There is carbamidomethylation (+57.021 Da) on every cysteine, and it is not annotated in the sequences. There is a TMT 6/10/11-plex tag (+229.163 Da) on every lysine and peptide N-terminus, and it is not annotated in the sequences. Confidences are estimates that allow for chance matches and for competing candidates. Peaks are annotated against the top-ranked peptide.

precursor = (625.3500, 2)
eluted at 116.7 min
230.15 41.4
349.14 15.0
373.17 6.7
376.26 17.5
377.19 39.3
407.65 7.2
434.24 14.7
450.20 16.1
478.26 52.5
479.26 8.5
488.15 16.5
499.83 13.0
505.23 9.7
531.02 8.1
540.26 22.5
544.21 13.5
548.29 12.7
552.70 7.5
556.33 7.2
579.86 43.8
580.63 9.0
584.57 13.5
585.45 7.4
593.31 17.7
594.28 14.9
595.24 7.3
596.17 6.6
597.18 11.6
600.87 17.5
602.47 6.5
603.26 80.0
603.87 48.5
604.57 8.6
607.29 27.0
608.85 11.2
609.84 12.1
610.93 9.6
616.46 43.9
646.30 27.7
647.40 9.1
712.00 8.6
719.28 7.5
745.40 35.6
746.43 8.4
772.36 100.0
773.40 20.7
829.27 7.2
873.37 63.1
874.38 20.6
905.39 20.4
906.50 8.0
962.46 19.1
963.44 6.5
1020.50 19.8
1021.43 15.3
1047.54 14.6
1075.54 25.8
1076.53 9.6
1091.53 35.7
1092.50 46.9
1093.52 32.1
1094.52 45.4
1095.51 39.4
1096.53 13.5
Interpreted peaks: 505.23 (y4) | 772.36 (y7 +PAV) | 873.37 (y8 +T) | 377.19 (b1 +F) | 478.26 (b2 +T) | 646.30 (b4 +PA) | 745.40 (b5 +V) | 905.39 (b6 +C) | 962.46 (b7 +G) | 1075.54 (b8 +L) | 488.15 (y4-NH3) | 349.14 (a1) | 450.20 (a2) | 1047.54 (a8) | 616.46 (prec-H2O²⁺) | 479.26 (b2+i) | 647.40 (b4+i) | 746.43 (b5+i) | 773.40 (y7+i) | 874.38 (y8+i) | 906.50 (b6+i) | 963.44 (b7+i) | 1076.53 (b8+i)
Interpretation: FTPAVCGLR
Confidence: very high
Modifications: only the fixed ones
Error: +0.2 ppm
Share of listed intensity explained: 43%
Residues the ladder does not order: P3-A4

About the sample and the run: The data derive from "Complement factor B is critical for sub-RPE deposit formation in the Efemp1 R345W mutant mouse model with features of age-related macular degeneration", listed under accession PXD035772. Sample organism: Mus musculus. The protease here was trypsin. MS2 spectra: CID, acquired on Orbitrap Fusion Lumos. Fragment tolerance: 0.5 m/z.